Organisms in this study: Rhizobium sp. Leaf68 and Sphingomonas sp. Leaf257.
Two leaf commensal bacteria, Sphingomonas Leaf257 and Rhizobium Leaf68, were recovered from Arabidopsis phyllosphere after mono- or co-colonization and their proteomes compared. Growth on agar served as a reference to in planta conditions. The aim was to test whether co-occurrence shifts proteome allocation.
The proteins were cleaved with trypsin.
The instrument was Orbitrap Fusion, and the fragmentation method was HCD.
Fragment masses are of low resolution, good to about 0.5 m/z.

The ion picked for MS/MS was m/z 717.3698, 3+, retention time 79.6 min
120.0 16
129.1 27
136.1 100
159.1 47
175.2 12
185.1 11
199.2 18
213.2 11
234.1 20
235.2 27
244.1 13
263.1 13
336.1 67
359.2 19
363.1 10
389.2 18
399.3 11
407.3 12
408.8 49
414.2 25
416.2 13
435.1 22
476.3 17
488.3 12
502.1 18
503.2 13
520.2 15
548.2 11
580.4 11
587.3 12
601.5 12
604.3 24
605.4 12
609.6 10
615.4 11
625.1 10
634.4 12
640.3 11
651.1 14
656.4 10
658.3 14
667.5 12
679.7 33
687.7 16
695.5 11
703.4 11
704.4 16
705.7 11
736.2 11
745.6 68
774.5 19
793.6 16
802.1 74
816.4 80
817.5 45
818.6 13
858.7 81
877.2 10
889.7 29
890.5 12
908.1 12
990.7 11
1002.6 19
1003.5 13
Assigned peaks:
234.1,y2 +SK
363.1,y3 +E
476.3,y4 +L
604.3,y5 +K
703.4,y6 +V
774.5,y7 +A
745.6,y13^2+
802.1,y14^2+ +L
858.7,y15^2+ +L
908.1,y16^2+ +V
336.1,b3 +GDY
435.1,b4 +V
548.2,b5 +L
129.1,y1-H2O
587.3,y5-NH3
520.2,a5
1002.6,y9 or b18^2+
136.1,immonium Y
605.4,y5 isotope
Interpretation: GDYVLLDQDEIDAVKLESK (confidence 0.99)
Mods: none
Bond coverage: 10 of 18
Protein: Non-homologous end joining protein Ku (ku, A0ABU5LUV9)
Residues the ladder does not order: G1-Y3, D7-D12, S18-K19